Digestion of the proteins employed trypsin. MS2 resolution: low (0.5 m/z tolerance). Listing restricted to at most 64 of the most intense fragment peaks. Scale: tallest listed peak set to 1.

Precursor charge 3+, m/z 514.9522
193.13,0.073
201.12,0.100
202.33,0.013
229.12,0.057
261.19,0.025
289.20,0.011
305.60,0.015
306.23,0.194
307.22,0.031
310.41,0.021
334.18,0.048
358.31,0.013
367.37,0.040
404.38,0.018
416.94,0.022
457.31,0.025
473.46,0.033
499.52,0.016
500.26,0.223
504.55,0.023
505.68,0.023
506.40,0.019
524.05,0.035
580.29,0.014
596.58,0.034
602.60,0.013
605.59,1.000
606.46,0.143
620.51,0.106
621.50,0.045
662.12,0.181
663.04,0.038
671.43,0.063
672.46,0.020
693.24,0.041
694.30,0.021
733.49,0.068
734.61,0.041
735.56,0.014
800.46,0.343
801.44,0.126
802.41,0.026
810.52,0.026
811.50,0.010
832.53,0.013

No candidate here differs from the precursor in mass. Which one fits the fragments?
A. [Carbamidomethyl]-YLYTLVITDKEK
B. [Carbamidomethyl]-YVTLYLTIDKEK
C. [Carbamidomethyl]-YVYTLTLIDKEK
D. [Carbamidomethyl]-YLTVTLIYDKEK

The answer is [Carbamidomethyl]-YLYTLVITDKEK, option A. Matched fragment ions of the b and y series: 14 for A, 7 for B, 3 for C and 6 for D.

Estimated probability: 85%
Assignments: 193.13 is a(1) | 306.23 is a(2) | 334.18 is b(2) | 367.37 is y(6)++ | 416.94 is y(7)++ | 473.46 is y(8)++ | 524.05 is y(9)++ | 605.59 is y(10)++ | 620.51 is y(5) | 621.50 is y(5) isotope | 662.12 is y(11)++ | 733.49 is y(6) | 734.61 is y(6) isotope | 810.52 is b(6) | 811.50 is b(6) isotope | 832.53 is y(7)